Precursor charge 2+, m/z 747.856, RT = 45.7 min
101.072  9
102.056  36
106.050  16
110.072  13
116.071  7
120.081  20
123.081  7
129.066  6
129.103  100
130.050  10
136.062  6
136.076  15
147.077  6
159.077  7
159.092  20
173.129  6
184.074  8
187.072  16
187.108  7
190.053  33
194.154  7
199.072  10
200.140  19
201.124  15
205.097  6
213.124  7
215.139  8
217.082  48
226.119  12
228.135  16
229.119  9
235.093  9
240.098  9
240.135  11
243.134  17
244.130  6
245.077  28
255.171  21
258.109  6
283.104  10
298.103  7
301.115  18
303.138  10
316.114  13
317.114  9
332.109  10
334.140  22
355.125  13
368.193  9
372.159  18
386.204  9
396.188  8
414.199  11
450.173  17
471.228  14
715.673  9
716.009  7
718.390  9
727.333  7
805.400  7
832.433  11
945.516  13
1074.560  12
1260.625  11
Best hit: AKFGSNINLEADES
How sure: 0.90
Elemental formula: C63H99N17O25
Bond coverage: 7 of 13
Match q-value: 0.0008
Protein match: Prefoldin subunit 4 (Pfdn4, Q3UWL8)
Position in protein: 121-134
Taxon: Mus musculus
Measured neutral mass: 1493.697 Da
Stretches of unproven order: A1-K2, F3-I7, A11-D12
Assigned peaks:
106.05  y1 +S
235.09  y2 +E
200.14  b2 +AK
718.39  b7
832.43  b8 +N
945.52  b9 +L
1074.56  b10 +E
1260.63  b12 +AD
217.08  y2-H2O
332.11  y3-H2O
102.06  Imm-E
120.08  Imm-F

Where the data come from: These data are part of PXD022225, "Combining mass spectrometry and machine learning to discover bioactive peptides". Species of origin: Mus musculus. Sample conditions: material: brain; strain: C57BL/KS; genotype: Lepr db/+; health: lean control; time: age 15 weeks. No protease was added before measurement. Fragmentation | HCD.